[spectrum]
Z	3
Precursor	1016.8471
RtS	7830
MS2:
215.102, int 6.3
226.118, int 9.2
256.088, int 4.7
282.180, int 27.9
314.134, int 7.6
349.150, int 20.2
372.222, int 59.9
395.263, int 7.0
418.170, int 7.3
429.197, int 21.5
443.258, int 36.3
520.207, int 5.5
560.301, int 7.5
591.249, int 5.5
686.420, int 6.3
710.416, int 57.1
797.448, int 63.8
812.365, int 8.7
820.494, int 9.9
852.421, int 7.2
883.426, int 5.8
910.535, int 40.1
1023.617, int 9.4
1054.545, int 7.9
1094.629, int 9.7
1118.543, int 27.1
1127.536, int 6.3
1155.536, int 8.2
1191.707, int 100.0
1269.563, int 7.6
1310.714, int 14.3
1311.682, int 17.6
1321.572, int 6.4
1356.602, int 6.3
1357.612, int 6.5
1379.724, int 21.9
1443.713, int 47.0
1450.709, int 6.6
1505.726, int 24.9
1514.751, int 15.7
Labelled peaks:
372.222 y3 +PQK
443.258 y4 +A
710.416 y7 +PAV
797.448 y8 +S
910.535 y9 +L
1023.617 y10 +L
1191.707 y12 +PA
349.150 b3 +NSF
1155.536 b10
1269.563 b11 +N
1356.602 b12 +S
418.170 b4-H2O
1127.536 a10
226.118 int. PQ
282.180 int. PAL
314.134 int. PTD
395.263 int. PALL
1357.612 b12+i
Top hit: NSFSFSDEKLNSPTDSTPALLSPAVAPQK
Conf.: good
Not ruled out: none
Calculated mass: 3047.5088 Da
Share of listed intensity explained: 63%
Bond coverage: 11 of 28
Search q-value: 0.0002

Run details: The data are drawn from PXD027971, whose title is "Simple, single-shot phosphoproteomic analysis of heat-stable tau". The study covers Macaca mulatta and Rattus norvegicus. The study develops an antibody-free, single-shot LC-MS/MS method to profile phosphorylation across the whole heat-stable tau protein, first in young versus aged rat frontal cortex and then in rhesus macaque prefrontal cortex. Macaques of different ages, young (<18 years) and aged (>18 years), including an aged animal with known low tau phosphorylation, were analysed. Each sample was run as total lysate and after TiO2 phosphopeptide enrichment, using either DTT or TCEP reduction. Sample details: material: dorsolateral prefrontal cortex; time: 15.5 years of age; age group: young; extract: heat-stable fraction, total lysate (unenriched). The protein sample was treated with trypsin for digestion. MS used: Q Exactive.